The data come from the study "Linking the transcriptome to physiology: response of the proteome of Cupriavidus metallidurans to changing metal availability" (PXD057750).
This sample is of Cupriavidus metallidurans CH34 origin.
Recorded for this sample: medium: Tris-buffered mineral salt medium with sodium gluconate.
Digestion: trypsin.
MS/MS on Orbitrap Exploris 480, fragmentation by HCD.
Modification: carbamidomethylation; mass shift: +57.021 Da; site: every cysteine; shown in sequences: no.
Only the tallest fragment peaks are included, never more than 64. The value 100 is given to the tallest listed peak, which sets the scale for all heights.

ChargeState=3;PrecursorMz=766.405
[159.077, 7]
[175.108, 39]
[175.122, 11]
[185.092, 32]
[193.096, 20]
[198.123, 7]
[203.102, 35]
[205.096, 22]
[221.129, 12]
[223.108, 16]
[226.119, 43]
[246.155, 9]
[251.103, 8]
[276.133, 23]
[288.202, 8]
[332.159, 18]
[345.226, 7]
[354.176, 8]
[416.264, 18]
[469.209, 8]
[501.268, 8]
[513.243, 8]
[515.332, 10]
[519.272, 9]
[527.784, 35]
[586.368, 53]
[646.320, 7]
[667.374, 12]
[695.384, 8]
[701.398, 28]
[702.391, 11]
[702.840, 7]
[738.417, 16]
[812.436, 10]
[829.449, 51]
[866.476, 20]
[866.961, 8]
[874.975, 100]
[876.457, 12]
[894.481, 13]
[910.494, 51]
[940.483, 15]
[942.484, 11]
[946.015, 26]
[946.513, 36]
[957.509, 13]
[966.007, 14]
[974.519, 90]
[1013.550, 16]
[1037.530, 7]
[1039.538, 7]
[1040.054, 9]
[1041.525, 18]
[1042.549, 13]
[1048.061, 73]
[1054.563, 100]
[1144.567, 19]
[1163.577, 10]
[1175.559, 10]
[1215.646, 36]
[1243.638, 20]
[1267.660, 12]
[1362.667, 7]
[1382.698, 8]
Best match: TTFGAAPLRDNVPQQDAVAVAR - 99%
Modified residues: none; Calculated monoisotopic mass: 2296.1924 Da; Protein: Asp-tRNA Asn / Glu-tRNA Gln amidotransferase A subunit or related amidase (gatA, Q1LMH7); Neutral mass: 2296.193 Da
Assigned peaks:
- 175.122: y1
- 246.155: y2
- 345.226: y3
- 416.264: y4
- 515.332: y5
- 586.368: y6
- 701.398: y7
- 829.449: y8
- 957.509: y9
- 1054.563: y10
- 527.784: y10++
- 1267.660: y12
- 1382.698: y13
- 874.975: y16++
- 910.494: y17++
- 946.015: y18++
- 974.519: y19++
- 1048.061: y20++
- 203.102: b2
- 646.320: b7
- 1144.567: b11
- 1243.638: b12
- 812.436: y8-NH3
- 940.483: y9-NH3
- 1037.530: y10-NH3
- 519.272: y10-NH3++
- 866.476: y16-NH3++
- 966.007: y19-NH3++
- 1039.538: y20-NH3++
- 185.092: b2-H2O
- 332.159: b3-H2O
- 175.108: a2
- 1215.646: a12
- 198.123: internal-PQ-CO
- 205.096: internal-FG
- 226.119: internal-PQ
- 276.133: internal-FGA
- 354.176: internal-PQQ
- 695.384: internal-PLRDNV
- 946.513: y18++ isotope